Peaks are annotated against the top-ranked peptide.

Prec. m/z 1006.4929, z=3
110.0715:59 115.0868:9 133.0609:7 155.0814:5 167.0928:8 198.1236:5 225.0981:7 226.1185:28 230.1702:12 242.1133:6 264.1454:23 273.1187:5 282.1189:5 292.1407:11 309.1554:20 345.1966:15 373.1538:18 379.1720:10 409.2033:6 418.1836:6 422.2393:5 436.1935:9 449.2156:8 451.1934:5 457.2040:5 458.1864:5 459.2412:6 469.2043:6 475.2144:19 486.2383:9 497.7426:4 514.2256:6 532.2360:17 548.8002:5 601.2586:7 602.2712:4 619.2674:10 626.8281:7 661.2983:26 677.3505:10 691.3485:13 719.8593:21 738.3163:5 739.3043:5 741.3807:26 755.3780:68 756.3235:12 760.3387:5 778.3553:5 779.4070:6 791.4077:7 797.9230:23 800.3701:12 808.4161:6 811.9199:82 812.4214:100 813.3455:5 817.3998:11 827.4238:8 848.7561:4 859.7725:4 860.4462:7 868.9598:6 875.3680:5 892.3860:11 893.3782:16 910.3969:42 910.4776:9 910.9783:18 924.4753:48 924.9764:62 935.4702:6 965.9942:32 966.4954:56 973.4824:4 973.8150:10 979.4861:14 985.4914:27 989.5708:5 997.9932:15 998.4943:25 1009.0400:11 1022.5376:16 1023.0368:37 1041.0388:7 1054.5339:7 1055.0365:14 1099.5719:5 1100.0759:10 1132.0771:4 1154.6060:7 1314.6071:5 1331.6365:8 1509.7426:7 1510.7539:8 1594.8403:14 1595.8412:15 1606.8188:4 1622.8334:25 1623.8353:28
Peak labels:
| m/z | ion |
|---|---|
| 110.0715 | immonium H |
| 133.0609 | y1 |
| 155.0814 | int. PG |
| 198.1236 | int. PQ-CO |
| 225.0981 | int. HS |
| 226.1185 | int. PQ |
| 230.1702 | intact tag |
| 242.1133 | int. SGP |
| 273.1187 | y3-H2O |
| 282.1189 | int. GHS |
| 292.1407 | int. PGH |
| 345.1966 | b1 |
| 373.1538 | int. PQM[Oxidation] |
| 379.1720 | int. PGHS |
| 409.2033 | b5^2 |
| 436.1935 | int. PGHSG |
| 449.2156 | b6-NH3^2 |
| 457.2040 | y5-H2O |
| 458.1864 | y5-NH3 |
| 459.2412 | b2 |
| 475.2144 | y5 |
| 486.2383 | int. LPQM[Oxidation] |
| 497.7426 | b7-NH3^2 |
| 514.2256 | y6-H2O |
| 532.2360 | y6 |
| 601.2586 | y7-H2O |
| 619.2674 | y7 |
| 626.8281 | b9^2 |
| 661.2983 | b4 |
| 691.3485 | b10^2 |
| 719.8593 | b11^2 |
| 738.3163 | y8-H2O |
| 739.3043 | y8-NH3 |
| 755.3780 | b12^2 |
| 756.3235 | y8 |
| 800.3701 | b5-NH3 |
| 811.9199 | b13^2 |
| 812.4214 | b13^2 13C |
| 813.3455 | y9 |
| 817.3998 | b5 |
| 860.4462 | b14^2 |
| 892.3860 | y10-H2O |
| 893.3782 | y10-NH3 |
| 910.3969 | y10 |
| 924.4753 | b15^2 |
| 924.9764 | b15^2 13C |
| 997.9932 | b16^2 |
| 998.4943 | b16^2 13C |
| 1054.5339 | b17^2 |
| 1055.0365 | b17^2 13C |
| 1331.6365 | y14-CH4SO |
| 1509.7426 | b12 |
| 1510.7539 | b12 13C |
| 1594.8403 | a13 |
| 1595.8412 | a13 13C |
| 1622.8334 | b13 |
| 1623.8353 | b13 13C |
Best candidate: [TMT6plex]-DNSDRPPLQEGALPQM[Oxidation]LPGHSGPSGTN
Assignment confidence: secure
Alternatives: n/a
Mods: a TMT 6/10/11-plex tag on the N-terminus and oxidation on M16
Mass error: +1.9 ppm
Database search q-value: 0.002
Neutral mass: 3016.457 Da

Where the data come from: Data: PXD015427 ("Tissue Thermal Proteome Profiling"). The sample originates from Rattus norvegicus. Heated tissue or blood lysates processed with modified SP3, trypsin digestion, TMT10 labelling; shotgun LC-MS/MS on Q Exactive and Orbitrap Fusion Lumos. The sample was digested using trypsin. Fragmentation technique: HCD.